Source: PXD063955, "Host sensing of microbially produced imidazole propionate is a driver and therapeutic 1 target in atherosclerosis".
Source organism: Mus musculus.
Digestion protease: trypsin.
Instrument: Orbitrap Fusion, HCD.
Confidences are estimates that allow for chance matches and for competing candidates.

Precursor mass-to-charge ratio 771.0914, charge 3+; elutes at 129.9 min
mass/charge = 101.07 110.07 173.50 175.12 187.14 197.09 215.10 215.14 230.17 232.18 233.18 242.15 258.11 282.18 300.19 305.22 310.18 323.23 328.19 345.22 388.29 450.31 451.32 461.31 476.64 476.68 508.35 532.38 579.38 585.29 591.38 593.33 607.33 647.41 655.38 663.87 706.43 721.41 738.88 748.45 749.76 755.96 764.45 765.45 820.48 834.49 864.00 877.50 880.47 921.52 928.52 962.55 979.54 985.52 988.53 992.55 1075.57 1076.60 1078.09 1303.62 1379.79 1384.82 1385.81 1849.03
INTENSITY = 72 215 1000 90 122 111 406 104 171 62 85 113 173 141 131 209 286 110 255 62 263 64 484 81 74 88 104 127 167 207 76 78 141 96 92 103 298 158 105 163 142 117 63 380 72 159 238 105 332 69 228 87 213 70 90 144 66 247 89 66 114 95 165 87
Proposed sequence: (ac)-ATLQESEVK(tmtpro)VDGEQK(tmtpro) (confident, 99%)
Mods: acetylation on the N-terminus, a TMTpro tag on K9 and a TMTpro tag on K15; Formula: C87[13C]14H169N21[15N]4O35; Intensity explained: 45%; Bonds covered: 12 of 14; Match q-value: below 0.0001; From protein: Lysine--tRNA ligase (Kars1, Q99MN1); Taxon: Mus musculus
Ions assigned: {"y1": 451.32, "b2": 215.10, "y4": 765.45, "y5": 880.47, "y7^2": 706.43, "b3-18": 310.18, "b3": 328.19, "y10^2": 864.00, "y11^2": 928.52, "y6": 979.54, "cleaved tag": 305.22, "b5": 585.29, "y2": 579.38, "internal SEVK(tmtpro)": 748.45, "y12^2": 992.55, "a3": 300.19, "y8^2": 755.96, "b2-18": 197.09, "internal K(tmtpro)VD": 647.41, "y9^2": 820.48, "imm(Q)": 101.07}